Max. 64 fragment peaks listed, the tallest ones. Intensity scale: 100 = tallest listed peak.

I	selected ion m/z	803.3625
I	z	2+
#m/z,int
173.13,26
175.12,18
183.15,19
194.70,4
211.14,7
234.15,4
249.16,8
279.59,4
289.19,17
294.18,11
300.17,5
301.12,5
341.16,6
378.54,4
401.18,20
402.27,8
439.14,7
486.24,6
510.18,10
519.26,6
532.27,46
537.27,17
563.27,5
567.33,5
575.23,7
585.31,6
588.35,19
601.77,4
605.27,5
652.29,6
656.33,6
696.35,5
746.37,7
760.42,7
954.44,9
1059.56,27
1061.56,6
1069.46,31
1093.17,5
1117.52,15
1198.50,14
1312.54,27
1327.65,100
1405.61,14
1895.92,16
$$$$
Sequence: SIYGDRFDDENFK
Probability correct: 0.90
Formula: C71H100N18O25; Theoretical neutral mass: 1604.7107 Da; Error: -0.2 ppm; Share of listed intensity explained: 27%; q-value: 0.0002; Measured neutral mass: 1604.710 Da; Stretches of unproven order: S1-I2, Y3-D8, F12-K13
Interpreted peaks: 1069.46 (b9+) | 1312.54 (b11+) | 173.13 (a2+) | 537.27 (y4+) | 1405.61 (y11+) | 1198.50 (b10+) | 294.18 (y2+) | 954.44 (b8+) | 652.29 (y5+) | 519.26 (y4-H2O+)

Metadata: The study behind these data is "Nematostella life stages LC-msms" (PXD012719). Derived from Nematostella vectensis. Enzymatic digestion was performed using trypsin. The peptides were measured on Q Exactive. Fragment peaks have been charge-reduced to 1+ wherever their charge could be determined.